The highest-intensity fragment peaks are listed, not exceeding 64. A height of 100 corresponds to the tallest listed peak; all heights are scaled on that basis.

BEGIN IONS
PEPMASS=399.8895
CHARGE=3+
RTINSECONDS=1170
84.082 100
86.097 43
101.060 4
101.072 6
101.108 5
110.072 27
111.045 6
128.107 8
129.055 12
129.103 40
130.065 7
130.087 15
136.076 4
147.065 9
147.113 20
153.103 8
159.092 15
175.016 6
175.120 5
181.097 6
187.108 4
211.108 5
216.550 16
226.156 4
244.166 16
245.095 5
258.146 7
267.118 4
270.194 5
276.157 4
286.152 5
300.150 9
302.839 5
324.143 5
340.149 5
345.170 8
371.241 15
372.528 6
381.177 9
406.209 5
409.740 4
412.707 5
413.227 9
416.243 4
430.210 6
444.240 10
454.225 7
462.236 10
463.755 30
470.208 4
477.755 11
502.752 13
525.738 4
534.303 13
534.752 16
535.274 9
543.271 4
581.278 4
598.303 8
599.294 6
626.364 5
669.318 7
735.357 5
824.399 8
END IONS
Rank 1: RMGVQPREPK, 0.90
Modified residues: none; Mass error: +1.6 ppm; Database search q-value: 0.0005; Source protein: Tectonin beta-propeller repeat-containing protein 1 (Tecpr1, Q80VP0); Protein positions: 1115-1124; Taxon: Mus musculus; Order taken from the database: R1-G3, P6-R7
Annotation: 147.11 [y1+ +K], 244.17 [y2+ +P], 187.11 [y3++ +E], 626.36 [y5+ +PR], 345.17 [b3+ +RMG], 444.24 [b4+ +V], 413.23 [b7++ +QPR], 477.76 [b8++ +E], 129.10 [y1-H2O+], 130.09 [y1-NH3+], 416.24 [a4+], 84.08 [imm. K-NH3], 101.07 [imm. Q], 101.11 [imm. K]
Looks chimeric with: KPM(ox)GPAHWEK (3+), giving 226.16 [b2+], 276.16 [y2+], 430.21 [b4+], 462.24 [y3+], 598.30 [b6+], 599.29 [y4+], 735.36 [b7+]

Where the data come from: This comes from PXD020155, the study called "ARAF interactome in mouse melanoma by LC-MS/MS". This one is from Mus musculus. The study asks which proteins bind ARAF in NRAS-mutated mouse melanoma cells. Endogenous ARAF was immunoprecipitated from ARAF-only cells (BRAF and CRAF double knockout, 5 replicates) and from control cells with shRNA knockdown of ARAF (4 replicates). The immune complexes were compared by label-free quantitative LC-MS/MS. The proteins had been digested by trypsin. Fragmentation by HCD; spectra measured on Q Exactive HF-X.